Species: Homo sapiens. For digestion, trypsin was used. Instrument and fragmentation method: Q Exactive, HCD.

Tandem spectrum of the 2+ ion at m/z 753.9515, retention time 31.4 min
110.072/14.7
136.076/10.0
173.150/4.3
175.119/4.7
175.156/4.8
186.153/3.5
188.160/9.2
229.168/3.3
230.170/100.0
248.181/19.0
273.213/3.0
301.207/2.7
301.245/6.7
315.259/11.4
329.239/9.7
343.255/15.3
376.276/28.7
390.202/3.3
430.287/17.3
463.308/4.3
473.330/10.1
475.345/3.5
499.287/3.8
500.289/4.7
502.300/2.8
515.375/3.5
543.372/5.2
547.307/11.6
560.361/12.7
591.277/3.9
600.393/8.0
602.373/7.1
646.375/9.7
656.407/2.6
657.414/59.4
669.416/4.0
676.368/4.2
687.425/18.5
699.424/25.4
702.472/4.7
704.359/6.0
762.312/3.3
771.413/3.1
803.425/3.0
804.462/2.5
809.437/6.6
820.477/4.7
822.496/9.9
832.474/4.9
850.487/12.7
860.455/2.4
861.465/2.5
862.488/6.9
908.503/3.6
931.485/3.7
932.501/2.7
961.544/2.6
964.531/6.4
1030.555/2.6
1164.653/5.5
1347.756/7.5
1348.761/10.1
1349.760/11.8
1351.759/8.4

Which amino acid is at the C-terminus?
Lysine [K].

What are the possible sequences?
#1 [+229.1629]-ISIGSYPPSK[+229.1629], high, 99%

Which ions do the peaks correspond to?
cleaved tag = 230.17, y4 = 657.41, y1 = 376.28, b5 = 687.43, b2 = 430.29, b1 = 343.26, b6 = 850.49, y3 = 560.36, a1 = 315.26, immonium Y = 136.08, a6 = 822.50, b4 = 600.39, y7 = 964.53, y9 = 1164.65, b3 = 543.37, b6-H2O = 832.47, y5 = 820.48, y2 = 463.31, b5-H2O = 669.42, a3 = 515.38
Likely interfering peptide: [+229.1629]-C[+57.0215]GSGIVGAVVK[+229.1629] (2+, m/z 752.95): y2 = 475.35, b4 = 591.28, y5 = 702.47, b5 = 704.36, b6 = 803.43, b7 = 860.46, b8 = 931.49, b9 = 1030.56